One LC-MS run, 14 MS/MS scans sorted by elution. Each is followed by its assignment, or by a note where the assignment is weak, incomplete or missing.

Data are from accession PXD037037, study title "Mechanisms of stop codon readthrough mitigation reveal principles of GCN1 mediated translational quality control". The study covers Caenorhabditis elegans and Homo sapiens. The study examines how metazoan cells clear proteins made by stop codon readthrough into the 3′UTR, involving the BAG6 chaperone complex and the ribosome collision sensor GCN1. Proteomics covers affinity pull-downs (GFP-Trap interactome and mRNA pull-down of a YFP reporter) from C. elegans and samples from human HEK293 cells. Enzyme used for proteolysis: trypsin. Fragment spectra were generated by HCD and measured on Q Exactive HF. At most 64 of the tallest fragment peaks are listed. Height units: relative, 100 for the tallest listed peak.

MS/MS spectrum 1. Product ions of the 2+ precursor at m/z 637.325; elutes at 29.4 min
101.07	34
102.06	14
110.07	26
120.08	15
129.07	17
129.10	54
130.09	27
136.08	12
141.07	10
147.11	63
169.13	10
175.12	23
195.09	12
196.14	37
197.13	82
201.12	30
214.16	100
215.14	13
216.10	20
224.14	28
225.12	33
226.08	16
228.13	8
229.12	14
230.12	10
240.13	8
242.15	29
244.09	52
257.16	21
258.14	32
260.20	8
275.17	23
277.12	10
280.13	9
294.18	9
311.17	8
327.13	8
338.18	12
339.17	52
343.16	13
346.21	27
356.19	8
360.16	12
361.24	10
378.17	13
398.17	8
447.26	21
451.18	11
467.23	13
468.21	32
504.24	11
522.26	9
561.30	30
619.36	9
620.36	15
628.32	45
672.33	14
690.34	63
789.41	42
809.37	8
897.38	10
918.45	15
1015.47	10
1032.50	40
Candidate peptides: {"QLNEVENTAQK": "firm"}
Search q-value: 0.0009
Protein: Stress-induced protein 1 (sip-1, Q20363)
Marked peaks:
a1 101.07
imm(E) 102.06
y1-H2O 129.10
y1-NH3 130.09
y1 147.11
int EV-CO 201.12
a2 214.16
int NT 216.10
b2-H2O 224.14
b2-NH3 225.12
int NE-H2O 226.08
int LN 228.13
int EV 229.12
b2 242.15
int NE 244.09
y2-H2O 257.16
y2-NH3 258.14
y2 275.17
b3-H2O 338.18
b3-NH3 339.17
int NEV 343.16
y3 346.21
b3 356.19
y4 447.26
b4-H2O 467.23
b4-NH3 468.21
y5 561.30
precursor-H2O(2+) 628.32
y6-H2O 672.33
y6 690.34
y7 789.41
y8 918.45
y9-NH3 1015.47
y9 1032.50

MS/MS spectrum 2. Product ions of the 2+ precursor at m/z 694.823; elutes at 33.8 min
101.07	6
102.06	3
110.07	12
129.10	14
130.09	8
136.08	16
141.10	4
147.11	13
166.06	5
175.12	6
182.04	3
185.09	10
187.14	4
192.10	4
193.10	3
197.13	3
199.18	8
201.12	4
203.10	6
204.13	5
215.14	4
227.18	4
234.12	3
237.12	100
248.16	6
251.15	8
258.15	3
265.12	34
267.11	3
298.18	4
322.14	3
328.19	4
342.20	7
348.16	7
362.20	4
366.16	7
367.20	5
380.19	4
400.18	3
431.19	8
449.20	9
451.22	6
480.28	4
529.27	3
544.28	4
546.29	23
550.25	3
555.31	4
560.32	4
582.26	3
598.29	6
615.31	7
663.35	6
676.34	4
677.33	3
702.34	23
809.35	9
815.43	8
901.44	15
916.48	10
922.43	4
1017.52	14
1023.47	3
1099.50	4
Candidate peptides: no peptide assigned

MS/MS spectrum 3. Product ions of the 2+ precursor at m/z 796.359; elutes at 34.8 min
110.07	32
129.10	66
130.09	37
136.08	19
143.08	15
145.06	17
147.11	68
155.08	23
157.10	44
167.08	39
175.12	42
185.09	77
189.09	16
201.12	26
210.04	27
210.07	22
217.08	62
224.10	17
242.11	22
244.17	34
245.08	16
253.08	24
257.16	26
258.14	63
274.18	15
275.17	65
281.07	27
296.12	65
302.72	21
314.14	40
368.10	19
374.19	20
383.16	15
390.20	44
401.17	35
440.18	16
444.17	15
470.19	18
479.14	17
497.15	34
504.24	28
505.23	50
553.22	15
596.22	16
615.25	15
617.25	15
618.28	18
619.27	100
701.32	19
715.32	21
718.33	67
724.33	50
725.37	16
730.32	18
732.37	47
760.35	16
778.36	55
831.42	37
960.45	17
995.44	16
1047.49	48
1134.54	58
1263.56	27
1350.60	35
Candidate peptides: {"GSPSESSEIVNN(deam)DQK": "fair", "GSPSESSEIVN(deam)NDQK": "speculative"}
Same sequence; the site is what is uncertain.
Protein: Heat shock protein Hsp-16.1/Hsp-16.11 (hsp-16.1, P34696)
Marked peaks for the first candidate:
y1-H2O 129.10
y1-NH3 130.09
b2 145.06
y1 147.11
int SP-CO 157.10
int SP-H2O 167.08
int SP 185.09
int SE-CO 189.09
int SE 217.08
b3-H2O 224.10
b3 242.11
y2-H2O 257.16
y2-NH3 258.14
y2 275.17
int PSE-H2O 296.12
int PSE 314.14
y3 390.20
int SPSE 401.17
b5-H2O 440.18
int VNN(deam)D 444.17
y4 505.23
y5 619.27
y6-NH3 701.32
y13-H2O(2+) 715.32
y6 718.33
y13(2+) 724.33
y7 831.42
y8 960.45
y9 1047.49
y10 1134.54
y11 1263.56
y12 1350.60

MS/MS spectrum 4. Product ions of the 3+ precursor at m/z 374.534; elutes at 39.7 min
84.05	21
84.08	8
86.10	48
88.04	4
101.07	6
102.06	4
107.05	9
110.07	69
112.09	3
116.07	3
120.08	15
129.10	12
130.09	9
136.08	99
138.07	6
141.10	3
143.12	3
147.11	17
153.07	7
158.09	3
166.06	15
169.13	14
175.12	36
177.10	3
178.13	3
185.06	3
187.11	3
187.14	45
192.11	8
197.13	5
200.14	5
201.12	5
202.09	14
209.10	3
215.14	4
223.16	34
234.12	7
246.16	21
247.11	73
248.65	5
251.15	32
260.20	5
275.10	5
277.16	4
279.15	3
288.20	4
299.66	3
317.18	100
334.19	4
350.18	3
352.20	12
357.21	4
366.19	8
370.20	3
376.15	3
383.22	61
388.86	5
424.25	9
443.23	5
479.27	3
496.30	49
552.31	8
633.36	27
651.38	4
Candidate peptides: no peptide assigned

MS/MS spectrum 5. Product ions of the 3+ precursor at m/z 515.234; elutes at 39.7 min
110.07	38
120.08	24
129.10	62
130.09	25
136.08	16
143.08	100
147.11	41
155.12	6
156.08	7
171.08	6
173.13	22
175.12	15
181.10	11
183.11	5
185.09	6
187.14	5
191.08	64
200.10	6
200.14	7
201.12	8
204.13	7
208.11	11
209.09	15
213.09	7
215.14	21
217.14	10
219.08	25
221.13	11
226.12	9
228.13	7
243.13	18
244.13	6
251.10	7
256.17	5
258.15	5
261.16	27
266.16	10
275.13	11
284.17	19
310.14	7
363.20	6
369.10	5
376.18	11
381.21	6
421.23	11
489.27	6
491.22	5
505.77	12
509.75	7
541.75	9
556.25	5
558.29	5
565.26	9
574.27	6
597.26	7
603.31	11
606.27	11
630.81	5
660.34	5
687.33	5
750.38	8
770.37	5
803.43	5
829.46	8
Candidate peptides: {"SMIETFM(ox)EHHHK isolated at M+1": "firm"}
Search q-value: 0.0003
Protein: Aminopeptidase-like protein AC3.5 (AC3.5, Q17405)
Marked peaks:
imm(H) 110.07
imm(F) 120.08
y1-H2O 129.10
y1-NH3 130.09
y1 147.11
a2 191.08
b2 219.08
y2-H2O 266.16
y2 284.17
y3 421.23
y7(2+) 491.22
y8-CH4SO(2+) 509.75
y8(2+) 541.75
y4 558.29
y9-CH4SO(2+) 574.27
y9-H2O(2+) 597.26
y9(2+) 606.27
y5 687.33
y6-CH4SO 770.37

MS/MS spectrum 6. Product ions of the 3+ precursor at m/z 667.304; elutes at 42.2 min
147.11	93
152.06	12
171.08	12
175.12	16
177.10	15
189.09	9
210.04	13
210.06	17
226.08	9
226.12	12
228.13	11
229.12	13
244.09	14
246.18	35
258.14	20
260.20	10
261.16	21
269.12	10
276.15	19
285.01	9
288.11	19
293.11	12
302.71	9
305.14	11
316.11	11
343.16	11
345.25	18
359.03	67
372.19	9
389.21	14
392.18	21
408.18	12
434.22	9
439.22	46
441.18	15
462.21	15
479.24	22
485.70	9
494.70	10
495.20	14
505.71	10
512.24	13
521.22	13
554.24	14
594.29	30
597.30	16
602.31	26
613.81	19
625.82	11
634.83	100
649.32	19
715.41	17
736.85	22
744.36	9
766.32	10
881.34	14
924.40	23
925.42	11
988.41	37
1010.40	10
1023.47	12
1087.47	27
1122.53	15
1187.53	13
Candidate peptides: {"MSM(diox)REVDEQM(ox)LNVQNK": "speculative", "M(diox)SMREVDEQM(ox)LNVQNK": "speculative"}
Same sequence; the site is what is uncertain.
Marked peaks for the first candidate:
y1 147.11
y2 261.16
y3-NH3 372.19
y3 389.21
b7(2+) 441.18
b8(2+) 505.71
y6 715.41
b6 766.32
b7 881.34
b8 1010.40

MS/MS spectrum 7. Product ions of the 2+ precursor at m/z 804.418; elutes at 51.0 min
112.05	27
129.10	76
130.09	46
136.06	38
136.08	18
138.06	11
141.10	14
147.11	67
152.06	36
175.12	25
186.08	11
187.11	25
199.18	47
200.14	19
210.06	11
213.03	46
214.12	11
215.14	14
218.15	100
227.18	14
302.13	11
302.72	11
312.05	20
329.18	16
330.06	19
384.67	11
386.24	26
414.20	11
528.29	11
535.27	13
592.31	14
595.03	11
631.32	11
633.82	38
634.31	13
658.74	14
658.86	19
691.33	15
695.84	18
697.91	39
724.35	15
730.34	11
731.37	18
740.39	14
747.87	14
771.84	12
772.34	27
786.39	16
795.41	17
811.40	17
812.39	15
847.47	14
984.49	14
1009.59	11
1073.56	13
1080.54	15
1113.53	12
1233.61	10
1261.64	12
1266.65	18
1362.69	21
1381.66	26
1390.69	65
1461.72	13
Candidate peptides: {"LLDK(cm)YRPESTEAK": "fair"}
Marked peaks:
y1-H2O 129.10
y1-NH3 130.09
imm(Y) 136.08
y1 147.11
a2 199.18
y2-H2O 200.14
y2 218.15
b2 227.18
int DK(cm) 302.13
y3-H2O 329.18
y5 535.27
b10(2+) 631.32
y10(2+) 633.82
y11(2+) 691.33
b11(2+) 695.84
b12(2+) 731.37
y12(2+) 747.87
precursor-H2O(2+) 795.41
b6 847.47
b8 1073.56
y9 1080.54
b10 1261.64
y10 1266.65
a11 1362.69
y11 1381.66
b11 1390.69
b12 1461.72

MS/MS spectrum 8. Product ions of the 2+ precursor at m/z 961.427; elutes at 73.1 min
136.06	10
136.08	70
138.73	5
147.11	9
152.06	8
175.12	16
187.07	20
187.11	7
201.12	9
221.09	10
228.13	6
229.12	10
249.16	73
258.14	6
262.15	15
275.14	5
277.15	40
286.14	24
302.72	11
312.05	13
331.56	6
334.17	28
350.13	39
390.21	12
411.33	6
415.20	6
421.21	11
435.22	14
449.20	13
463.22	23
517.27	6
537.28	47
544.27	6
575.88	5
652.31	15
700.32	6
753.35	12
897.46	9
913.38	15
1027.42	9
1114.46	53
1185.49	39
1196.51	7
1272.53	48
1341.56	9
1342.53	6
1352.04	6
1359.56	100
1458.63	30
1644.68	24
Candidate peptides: {"LYGEVSSASNC(cam)TDFQSR isolated at M+1": "firm"}
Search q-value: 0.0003
Protein: serine--tRNA ligase (sars-2, G5EF77)
Marked peaks:
imm(Y) 136.08
y1 175.12
int GE 187.07
int VS 187.11
int EV-CO 201.12
int YG 221.09
int EV 229.12
a2 249.16
y2 262.15
b2 277.15
int GEV 286.14
b3 334.17
int YGE 350.13
y3 390.21
a4 435.22
int YGEV 449.20
b4 463.22
y4 537.28
b5-H2O 544.27
y5 652.31
y6 753.35
y7 913.38
y8 1027.42
y9 1114.46
y10 1185.49
y11 1272.53
y12-H2O 1341.56
y12-NH3 1342.53
y12 1359.56
y13 1458.63
y15 1644.68

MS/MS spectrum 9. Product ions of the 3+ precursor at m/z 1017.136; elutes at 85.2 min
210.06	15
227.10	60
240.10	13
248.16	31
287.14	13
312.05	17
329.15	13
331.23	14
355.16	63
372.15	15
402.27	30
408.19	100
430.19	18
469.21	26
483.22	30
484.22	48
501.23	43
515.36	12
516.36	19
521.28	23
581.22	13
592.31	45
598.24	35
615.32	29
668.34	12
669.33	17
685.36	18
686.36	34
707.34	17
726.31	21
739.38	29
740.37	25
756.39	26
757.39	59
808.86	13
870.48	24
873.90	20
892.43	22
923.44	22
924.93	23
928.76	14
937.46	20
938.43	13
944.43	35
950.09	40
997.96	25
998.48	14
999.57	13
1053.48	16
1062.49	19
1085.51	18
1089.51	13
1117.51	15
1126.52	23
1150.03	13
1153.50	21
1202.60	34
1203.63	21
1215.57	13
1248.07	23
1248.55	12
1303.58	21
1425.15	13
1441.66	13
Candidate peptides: {"SIPEQNEQQFTLQNTHNM(ox)NADAIC(cam)TK isolated at M+1": "fair", "SIPEQNEQQ(deam)FTLQNTHNM(ox)NADAIC(cam)TK": "speculative"}
Deamidation and a 13C precursor both add about 1 Da.
Marked peaks for the first candidate:
y2 248.16
int PEQ 355.16
int EQN 372.15
y3 408.19
int PEQN 469.21
y4 521.28
y5 592.31
b6 669.33
y6 707.34
int PEQNEQ 726.31
y14-NH3(2+) 808.86
y15(2+) 873.90
y8 892.43
y24(3+) 950.09
y17(2+) 997.96
y18-NH3(2+) 1053.48
y19-NH3(2+) 1117.51
y10 1153.50
y13-CH4SO 1441.66

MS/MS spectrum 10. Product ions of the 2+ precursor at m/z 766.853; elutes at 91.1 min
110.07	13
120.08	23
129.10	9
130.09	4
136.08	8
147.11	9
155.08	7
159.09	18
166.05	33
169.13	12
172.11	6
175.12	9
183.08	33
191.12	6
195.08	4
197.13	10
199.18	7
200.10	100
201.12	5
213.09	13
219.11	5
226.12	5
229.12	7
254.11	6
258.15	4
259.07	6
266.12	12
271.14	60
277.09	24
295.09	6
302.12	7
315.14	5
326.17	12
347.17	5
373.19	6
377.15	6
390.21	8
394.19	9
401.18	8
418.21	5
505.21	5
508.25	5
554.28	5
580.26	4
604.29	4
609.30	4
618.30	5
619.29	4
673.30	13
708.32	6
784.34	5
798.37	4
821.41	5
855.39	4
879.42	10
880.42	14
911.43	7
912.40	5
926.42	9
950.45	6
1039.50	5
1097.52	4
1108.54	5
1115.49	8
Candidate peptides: {"AQAFWQQHQLEM(ox)": "firm"}
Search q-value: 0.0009
Marked peaks:
imm(H) 110.07
imm(F) 120.08
imm(W) 159.09
y1 166.05
a2 172.11
b2-NH3 183.08
int AF-CO 191.12
b2 200.10
int AF 219.11
b3-NH3 254.11
int QH 266.12
b3 271.14
y2-H2O 277.09
y2 295.09
int WQ 315.14
int QAF 347.17
a4 390.21
y6(2+) 401.18
b4 418.21
int HQLE 508.25
int WQQH 580.26
b5 604.29
y5-CH4SO 609.30
y5 673.30
y6-NH3 784.34
y7-NH3 912.40
y8 1115.49

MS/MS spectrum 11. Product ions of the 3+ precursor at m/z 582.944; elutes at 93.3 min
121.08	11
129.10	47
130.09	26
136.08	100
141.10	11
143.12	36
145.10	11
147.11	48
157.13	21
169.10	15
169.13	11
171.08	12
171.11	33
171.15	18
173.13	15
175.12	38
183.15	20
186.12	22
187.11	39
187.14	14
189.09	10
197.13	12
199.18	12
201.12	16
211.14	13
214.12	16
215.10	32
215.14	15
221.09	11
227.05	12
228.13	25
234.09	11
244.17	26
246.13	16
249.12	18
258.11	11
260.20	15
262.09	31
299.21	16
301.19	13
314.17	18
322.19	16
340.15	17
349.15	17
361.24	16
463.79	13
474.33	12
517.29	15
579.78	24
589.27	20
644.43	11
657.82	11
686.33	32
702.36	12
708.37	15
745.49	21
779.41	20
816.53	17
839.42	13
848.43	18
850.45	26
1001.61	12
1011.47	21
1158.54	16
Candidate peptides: {"TC(cam)LGGVFGDHLC(cam)QGPK isolated at M+1": "firm"}
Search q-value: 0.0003
Protein: Apple domain-containing protein (CELE_T21B6.3, Q22631)
Marked peaks:
y1-H2O 129.10
y1-NH3 130.09
y1 147.11
int GGV 214.12
int LGG 228.13
a2 234.09
y2 244.17
b2 262.09
y3 301.19
y10(2+) 579.78
y5 589.27
y12(2+) 657.82
y13(2+) 686.33
y6 702.36
y7 839.42
y9 1011.47
y10 1158.54

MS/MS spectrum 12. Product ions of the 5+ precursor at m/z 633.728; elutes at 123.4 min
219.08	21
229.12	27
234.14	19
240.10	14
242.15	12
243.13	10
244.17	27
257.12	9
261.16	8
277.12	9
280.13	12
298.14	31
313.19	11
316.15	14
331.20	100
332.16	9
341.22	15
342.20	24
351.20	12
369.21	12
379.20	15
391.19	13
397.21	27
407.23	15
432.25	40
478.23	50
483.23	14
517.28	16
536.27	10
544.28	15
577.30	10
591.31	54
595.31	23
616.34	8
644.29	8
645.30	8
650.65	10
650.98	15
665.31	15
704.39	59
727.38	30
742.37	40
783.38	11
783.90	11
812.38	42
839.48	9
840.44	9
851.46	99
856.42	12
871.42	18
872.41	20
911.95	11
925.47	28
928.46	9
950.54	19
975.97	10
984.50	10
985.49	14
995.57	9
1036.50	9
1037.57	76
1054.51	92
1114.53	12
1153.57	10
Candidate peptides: {"VIQQFGNLSHAIPSHGHQVELEFYTPSK isolated at M+1": "good"}
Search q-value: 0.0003
Protein: B box-type domain-containing protein (nhl-2, Q19818)
Marked peaks:
y2 234.14
y3-H2O 313.19
y3 331.20
b3 341.22
int VEL 342.20
int AIPS 369.21
y4 432.25
int IQQF 517.28
y5-H2O 577.30
y5 595.31
int PSHGHQ 644.29
b20(3+) 727.38
y6 742.37
y7 871.42
y16(2+) 928.46
y8 984.50

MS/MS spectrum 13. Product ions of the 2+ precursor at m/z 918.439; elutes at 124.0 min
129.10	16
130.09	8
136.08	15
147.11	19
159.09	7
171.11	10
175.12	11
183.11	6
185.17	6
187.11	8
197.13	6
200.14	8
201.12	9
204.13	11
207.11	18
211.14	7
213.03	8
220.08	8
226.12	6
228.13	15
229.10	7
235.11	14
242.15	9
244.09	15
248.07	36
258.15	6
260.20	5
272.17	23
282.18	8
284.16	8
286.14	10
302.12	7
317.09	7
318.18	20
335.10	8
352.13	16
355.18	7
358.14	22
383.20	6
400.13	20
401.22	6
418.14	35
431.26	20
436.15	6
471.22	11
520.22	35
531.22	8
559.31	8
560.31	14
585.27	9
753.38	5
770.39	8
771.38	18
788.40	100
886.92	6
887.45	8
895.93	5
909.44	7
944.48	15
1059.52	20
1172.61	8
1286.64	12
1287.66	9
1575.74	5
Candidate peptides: {"SC(cam)STINIDGVPMELNGK isolated at M+1": "firm"}
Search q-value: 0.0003
Protein: Cation-transporting P-type ATPase N-terminal domain-containing protein (catp-3, O16331)
Marked peaks:
y1-H2O 129.10
y1-NH3 130.09
y1 147.11
y2-NH3 187.11
int VP 197.13
int IN-CO 200.14
y2 204.13
a2 220.08
int IN 228.13
int PM 229.10
b2 248.07
int IDG 286.14
b3-H2O 317.09
y3 318.18
b3 335.10
int PME 358.14
b4-H2O 418.14
y4 431.26
b4 436.15
int PMEL 471.22
b5-H2O 531.22
y5 560.31
int PMELN 585.27
y7-H2O 770.39
y7-NH3 771.38
y7 788.40
precursor-NH3(2+) 909.44
y9 944.48
y10 1059.52
y11 1172.61
y12 1286.64

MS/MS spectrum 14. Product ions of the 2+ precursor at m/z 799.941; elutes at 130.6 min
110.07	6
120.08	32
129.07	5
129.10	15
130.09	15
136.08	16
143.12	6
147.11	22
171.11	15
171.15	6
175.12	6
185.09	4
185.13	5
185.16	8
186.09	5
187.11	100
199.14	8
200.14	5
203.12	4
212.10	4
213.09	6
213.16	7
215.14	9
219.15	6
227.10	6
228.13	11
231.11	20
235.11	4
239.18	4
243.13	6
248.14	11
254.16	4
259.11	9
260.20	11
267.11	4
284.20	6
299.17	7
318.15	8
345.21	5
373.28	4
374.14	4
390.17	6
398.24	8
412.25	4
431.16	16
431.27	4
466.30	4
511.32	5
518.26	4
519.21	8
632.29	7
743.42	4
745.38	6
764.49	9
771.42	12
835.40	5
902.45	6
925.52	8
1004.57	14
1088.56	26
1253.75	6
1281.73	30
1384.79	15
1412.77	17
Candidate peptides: {"VALNLPRPPPPEMPA": "firm"}
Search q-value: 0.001
Marked peaks:
a2 143.12
b2 171.11
y2 187.11
b3 284.20
int ALN 299.17
y3 318.15
b4 398.24
int ALNL 412.25
b8(2+) 431.27
b5 511.32
int PPPPE 518.26
y8 835.40
y10 1088.56
b12 1281.73
a13 1384.79
b13 1412.77